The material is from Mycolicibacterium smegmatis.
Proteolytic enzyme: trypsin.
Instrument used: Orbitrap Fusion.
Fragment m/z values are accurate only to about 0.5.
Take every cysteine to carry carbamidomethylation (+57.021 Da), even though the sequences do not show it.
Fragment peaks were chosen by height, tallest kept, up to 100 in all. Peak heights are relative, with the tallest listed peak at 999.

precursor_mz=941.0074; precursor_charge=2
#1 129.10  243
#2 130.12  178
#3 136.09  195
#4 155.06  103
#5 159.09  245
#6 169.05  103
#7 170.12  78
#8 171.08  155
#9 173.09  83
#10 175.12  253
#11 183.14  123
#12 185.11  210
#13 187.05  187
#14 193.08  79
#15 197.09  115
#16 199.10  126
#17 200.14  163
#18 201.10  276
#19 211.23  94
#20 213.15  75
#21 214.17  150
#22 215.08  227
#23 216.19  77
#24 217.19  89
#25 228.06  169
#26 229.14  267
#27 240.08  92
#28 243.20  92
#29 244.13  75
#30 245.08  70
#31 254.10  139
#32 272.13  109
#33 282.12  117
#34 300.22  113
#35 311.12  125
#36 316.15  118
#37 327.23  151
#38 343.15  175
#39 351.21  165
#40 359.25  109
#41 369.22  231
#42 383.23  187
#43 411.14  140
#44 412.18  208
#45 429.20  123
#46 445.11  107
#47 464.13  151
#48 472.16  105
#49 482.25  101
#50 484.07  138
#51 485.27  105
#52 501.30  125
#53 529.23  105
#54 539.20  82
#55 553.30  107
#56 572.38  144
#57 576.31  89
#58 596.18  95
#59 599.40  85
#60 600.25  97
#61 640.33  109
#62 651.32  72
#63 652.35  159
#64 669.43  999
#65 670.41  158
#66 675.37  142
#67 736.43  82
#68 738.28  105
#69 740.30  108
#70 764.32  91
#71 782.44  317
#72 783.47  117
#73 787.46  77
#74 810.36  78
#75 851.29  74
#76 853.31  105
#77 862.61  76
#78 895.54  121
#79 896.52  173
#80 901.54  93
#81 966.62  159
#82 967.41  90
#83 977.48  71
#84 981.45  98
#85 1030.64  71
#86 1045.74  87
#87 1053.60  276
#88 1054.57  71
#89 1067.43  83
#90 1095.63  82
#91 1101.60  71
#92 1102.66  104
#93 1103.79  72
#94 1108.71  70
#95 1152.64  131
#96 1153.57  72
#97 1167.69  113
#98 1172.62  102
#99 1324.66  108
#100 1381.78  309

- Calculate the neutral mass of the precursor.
  The m/z less the proton mass (1.00728), all multiplied by 2, is 1880.000 Da.

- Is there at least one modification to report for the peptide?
  Modifications to report: none.

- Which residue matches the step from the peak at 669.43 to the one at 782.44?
  The residue matching the gap of 113.01 is leucine or isoleucine (L/I), residue mass 113.08.

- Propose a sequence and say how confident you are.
  EVASLGGDVSALLPSPVNR (secure)

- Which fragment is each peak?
  y1 175.12; a2 201.10; b2 229.14; a3 or y2-NH3 272.13; b3-H2O 282.12; b3 300.22; a4 359.25; b4-H2O 369.22; b5-H2O 482.25; y4 485.27; a6 529.23; y5 572.38; y6-H2O 651.32; y6-NH3 652.35; y6 669.43; y6 isotope 670.41; y7 782.44; y7 isotope 783.47; b9-H2O 810.36; y8 895.54; y9 966.62; y10 1053.60; y10 isotope 1054.57; y11 1152.64; y11 isotope 1153.57; y13 1324.66; y14 1381.78